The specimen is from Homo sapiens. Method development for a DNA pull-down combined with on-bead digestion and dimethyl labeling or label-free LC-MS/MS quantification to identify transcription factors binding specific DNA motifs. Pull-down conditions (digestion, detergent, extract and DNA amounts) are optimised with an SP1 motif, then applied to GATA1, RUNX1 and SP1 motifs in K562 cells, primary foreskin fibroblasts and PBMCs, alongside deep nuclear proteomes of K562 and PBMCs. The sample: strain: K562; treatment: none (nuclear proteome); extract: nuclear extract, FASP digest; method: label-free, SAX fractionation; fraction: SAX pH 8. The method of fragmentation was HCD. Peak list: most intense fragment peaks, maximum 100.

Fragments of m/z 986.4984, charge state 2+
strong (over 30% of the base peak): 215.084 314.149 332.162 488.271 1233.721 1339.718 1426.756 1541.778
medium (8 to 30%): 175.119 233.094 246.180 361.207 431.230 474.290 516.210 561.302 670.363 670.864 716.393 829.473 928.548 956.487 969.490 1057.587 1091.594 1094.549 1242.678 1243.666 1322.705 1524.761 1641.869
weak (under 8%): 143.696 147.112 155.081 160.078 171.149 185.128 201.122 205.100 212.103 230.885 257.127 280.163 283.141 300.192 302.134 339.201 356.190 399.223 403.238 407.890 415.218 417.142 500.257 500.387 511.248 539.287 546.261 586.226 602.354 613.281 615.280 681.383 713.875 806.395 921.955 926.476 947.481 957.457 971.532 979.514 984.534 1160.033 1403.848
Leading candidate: MTVVDSPGQEVLNQLDVK, probable
PTMs: none
Chemical formula: C84H142N22O30S
Calculated mass: 1970.9983 Da
Explained intensity: 66%
Cleavages seen: 15 of 17
Protein's organism: Homo sapiens
Explained peaks: 147.11: y1 | 246.18: y2 | 361.21: y3 | 474.29: y4 | 602.35: y5 | 716.39: y6 | 829.47: y7 | 928.55: y8 | 1057.59: y9 | 1242.68: y11 | 1339.72: y12 | 670.36: y12²⁺ | 1426.76: y13 | 713.88: y13²⁺ | 1541.78: y14 | 233.09: b2 | 332.16: b3 | 431.23: b4 | 546.26: b5 | 1322.71: y12-NH3 | 1524.76: y14-NH3 | 215.08: b2-H2O | 314.15: b3-H2O | 615.28: b6-H2O | 205.10: a2 | 403.24: a4 | 155.08: internal PG | 201.12: internal TV | 283.14: internal PGQ | 300.19: internal TVV | 302.13: internal VDS | 356.19: internal LNQ | 415.22: internal TVVD | 511.25: internal PGQEV | 670.86: y12²⁺+i